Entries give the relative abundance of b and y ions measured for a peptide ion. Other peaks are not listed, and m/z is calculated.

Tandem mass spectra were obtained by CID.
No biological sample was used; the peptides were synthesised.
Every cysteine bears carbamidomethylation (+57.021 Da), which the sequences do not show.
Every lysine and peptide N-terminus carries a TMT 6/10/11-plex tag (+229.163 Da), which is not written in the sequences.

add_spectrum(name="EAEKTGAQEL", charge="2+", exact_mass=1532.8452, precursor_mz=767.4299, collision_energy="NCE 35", x=np.array([359.213, 430.250, 509.303, 537.813, 559.292, 573.332, 618.309, 637.361, 701.883, 916.550, 975.567, 1017.598, 1074.620, 1104.610, 1145.657, 1175.647]), h=np.array([6, 4, 9, 13, 24, 21, 2, 65, 100, 5, 14, 2, 2, 5, 6, 9]), ion=["b1", "b2", "b5^2", "b6^2", "b3", "b7^2", "y6", "b8^2", "b9^2", "b4", "y7", "b5", "b6", "y8", "b7", "y9"])

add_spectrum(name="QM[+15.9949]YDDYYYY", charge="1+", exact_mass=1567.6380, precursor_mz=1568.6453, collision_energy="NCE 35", x=np.array([505.264, 668.328, 783.354, 898.381, 1061.445, 1224.508, 1387.571]), h=np.array([2, 4, 27, 73, 49, 89, 100]), ion=["b2", "b3", "b4", "b5", "b6", "b7", "b8"])

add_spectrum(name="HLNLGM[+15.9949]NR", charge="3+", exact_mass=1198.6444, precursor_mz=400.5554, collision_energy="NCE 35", x=np.array([175.119, 184.118, 240.660, 247.113, 289.162, 297.682, 303.655, 354.224, 360.677, 367.229, 382.734, 417.219, 436.197, 456.252, 480.313, 493.219, 513.274, 594.356, 606.303, 720.346]), h=np.array([3, 1, 3, 2, 5, 100, 6, 28, 7, 33, 15, 6, 10, 3, 14, 49, 2, 13, 22, 5]), ion=["y1", "b1^2", "b2^2", "y4^2", "y2", "b3^2", "y5^2", "b4^2", "y6^2", "b1", "b5^2", "y7^2", "y3", "b6^2", "b2", "y4", "b7^2", "b3", "y5", "y6"])

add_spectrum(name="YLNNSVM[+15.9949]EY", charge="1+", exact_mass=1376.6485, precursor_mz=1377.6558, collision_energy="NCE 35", x=np.array([393.234, 458.159, 506.318, 620.361, 734.403, 821.435, 872.345, 920.504, 985.430, 1067.539, 1196.582]), h=np.array([3, 2, 13, 17, 28, 48, 1, 100, 6, 30, 85]), ion=["b1", "y3", "b2", "b3", "b4", "b5", "y7", "b6", "y8", "b7", "b8"])